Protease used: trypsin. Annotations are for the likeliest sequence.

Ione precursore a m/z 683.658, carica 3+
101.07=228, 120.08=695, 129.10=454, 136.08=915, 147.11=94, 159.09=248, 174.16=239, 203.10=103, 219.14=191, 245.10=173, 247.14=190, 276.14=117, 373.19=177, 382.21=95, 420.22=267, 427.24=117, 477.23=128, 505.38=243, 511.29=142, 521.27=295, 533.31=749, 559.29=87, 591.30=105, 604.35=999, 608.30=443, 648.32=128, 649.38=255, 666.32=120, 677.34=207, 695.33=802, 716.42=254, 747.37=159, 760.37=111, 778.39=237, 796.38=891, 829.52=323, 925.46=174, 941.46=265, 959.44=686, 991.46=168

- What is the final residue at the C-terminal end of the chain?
  Residue: arginine (R).

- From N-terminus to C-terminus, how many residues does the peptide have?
  A total of 19 residues.

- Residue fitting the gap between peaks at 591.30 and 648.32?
  The spacing comes out at 57.02. That corresponds to glycine (G), residue mass 57.02.

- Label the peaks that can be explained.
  [(420.22, "y4"), (521.27, "y5"), (608.30, "y6"), (695.33, "y7"), (796.38, "y8"), (959.44, "y9"), (373.19, "b3"), (591.30, "b5"), (648.32, "b6"), (991.46, "b9"), (101.07, "Q immonium"), (120.08, "F immonium"), (136.08, "Y immonium")]

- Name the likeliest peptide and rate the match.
  LMQFAGVEDVYTSSTGSTR
Match confidence: secure